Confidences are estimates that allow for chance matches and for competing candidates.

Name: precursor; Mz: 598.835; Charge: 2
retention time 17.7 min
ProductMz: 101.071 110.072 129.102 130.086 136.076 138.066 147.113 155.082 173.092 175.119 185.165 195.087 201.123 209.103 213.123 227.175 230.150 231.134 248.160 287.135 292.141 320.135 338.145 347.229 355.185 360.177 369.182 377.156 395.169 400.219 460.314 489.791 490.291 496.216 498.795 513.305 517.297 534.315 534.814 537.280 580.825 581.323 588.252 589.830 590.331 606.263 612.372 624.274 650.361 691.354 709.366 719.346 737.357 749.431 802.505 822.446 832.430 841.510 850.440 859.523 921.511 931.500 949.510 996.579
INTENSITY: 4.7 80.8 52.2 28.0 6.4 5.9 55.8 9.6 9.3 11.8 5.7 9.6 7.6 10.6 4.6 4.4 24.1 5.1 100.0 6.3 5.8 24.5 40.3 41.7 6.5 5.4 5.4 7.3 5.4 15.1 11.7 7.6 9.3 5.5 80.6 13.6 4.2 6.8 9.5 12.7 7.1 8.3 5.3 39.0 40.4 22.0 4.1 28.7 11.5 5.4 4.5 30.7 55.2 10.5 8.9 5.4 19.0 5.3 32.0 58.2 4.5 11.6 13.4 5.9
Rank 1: EAHGTQIIVTK
Assignment confidence: very strong, 99%
PTMs: none
Calculated mass: 1195.6561 Da
Share of listed intensity explained: 88%
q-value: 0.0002
Protein's organism: Mycobacterium tuberculosis
Residues the ladder does not order: none
Assignments: {"y1": 147.11, "y2": 248.16, "y3": 347.23, "y4": 460.31, "y7": 802.51, "y8": 859.52, "y9": 996.58, "y9²⁺": 498.80, "y10²⁺": 534.32, "b3": 338.15, "b4": 395.17, "b5": 496.22, "b6": 624.27, "b7": 737.36, "b7²⁺": 369.18, "b8": 850.44, "b9": 949.51, "y1-H2O": 129.10, "y1-NH3": 130.09, "y2-H2O": 230.15, "y2-NH3": 231.13, "y8-H2O": 841.51, "y9-H2O²⁺": 489.79, "b3-H2O": 320.14, "b4-H2O": 377.16, "b6-H2O": 606.26, "b7-H2O": 719.35, "b7-H2O²⁺": 360.18, "b8-H2O": 832.43, "b9-H2O": 931.50, "a2": 173.09, "a7": 709.37, "a8": 822.45, "a9": 921.51, "prec-H2O²⁺": 589.83, "internal HG": 195.09, "internal VT": 201.12, "internal AH": 209.10, "internal II": 227.18, "internal GTQ": 287.14, "internal GTQI": 400.22, "immonium Q": 101.07, "immonium H": 110.07, "y9-H2O²⁺ 13C": 490.29, "prec-H2O²⁺ 13C": 590.33}

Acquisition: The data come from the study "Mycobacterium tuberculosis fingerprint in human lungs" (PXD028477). Organisms in this study: Homo sapiens and Mycobacterium tuberculosis H37Rv. Experimental condition: material: exhaled breath condensate; extract: total protein, trypsin digest. Protein cleavage by trypsin. Spectra from Q Exactive HF-X.